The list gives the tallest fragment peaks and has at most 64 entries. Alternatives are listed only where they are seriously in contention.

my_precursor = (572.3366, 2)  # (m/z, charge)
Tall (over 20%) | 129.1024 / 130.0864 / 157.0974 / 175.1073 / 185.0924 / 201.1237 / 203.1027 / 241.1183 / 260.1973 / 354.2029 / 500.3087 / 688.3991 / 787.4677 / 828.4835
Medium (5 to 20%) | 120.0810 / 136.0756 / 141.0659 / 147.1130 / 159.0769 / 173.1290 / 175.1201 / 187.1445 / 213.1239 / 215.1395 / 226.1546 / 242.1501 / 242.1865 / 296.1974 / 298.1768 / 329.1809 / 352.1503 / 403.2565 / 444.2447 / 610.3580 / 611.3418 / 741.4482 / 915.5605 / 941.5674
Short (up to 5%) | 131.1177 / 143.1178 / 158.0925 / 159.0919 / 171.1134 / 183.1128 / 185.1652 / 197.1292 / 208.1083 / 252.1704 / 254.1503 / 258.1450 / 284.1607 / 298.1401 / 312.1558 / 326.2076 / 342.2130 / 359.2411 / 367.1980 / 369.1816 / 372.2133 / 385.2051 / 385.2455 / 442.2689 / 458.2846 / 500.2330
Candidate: TTLSLQPE[Methyl]LK [90%]
PTMs: methylation on E8 | Monoisotopic mass: 1142.6547 Da | Mass error: +3.5 ppm | Explained intensity: 73% | Bond coverage: 7 of 9 | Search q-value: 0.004 | Taxon: Treponema denticola | Neutral mass: 1142.659 Da | Order not shown by the fragments: L5-Q6
Ion assignments: 147.1130 is y1, 260.1973 is y2, 403.2565 is y3, 500.3087 is y4, 741.4482 is y6, 828.4835 is y7, 941.5674 is y8, 203.1027 is b2, 129.1024 is y1-H2O, 130.0864 is y1-NH3, 242.1865 is y2-H2O, 385.2455 is y3-H2O, 610.3580 is y5-H2O, 611.3418 is y5-NH3, 185.0924 is b2-H2O, 298.1768 is b3-H2O, 385.2051 is b4-H2O, 175.1073 is a2, 173.1290 is int(LS-CO), 183.1128 is int(LS-H2O), 187.1445 is int(TL-CO), 197.1292 is int(TL-H2O), 201.1237 is int(LS), 213.1239 is int(PE[Methyl]-CO), 215.1395 is int(TL), 241.1183 is int(PE[Methyl]), 242.1501 is int(LQ), 329.1809 is int(SLQ), 354.2029 is int(PE[Methyl]L), 442.2689 is int(LSLQ)

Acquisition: The sample comes from Treponema denticola ATCC 35405. The sample: strain: ATCC 35405. Cleavage enzyme: trypsin. MS/MS on Q Exactive, fragmentation by HCD.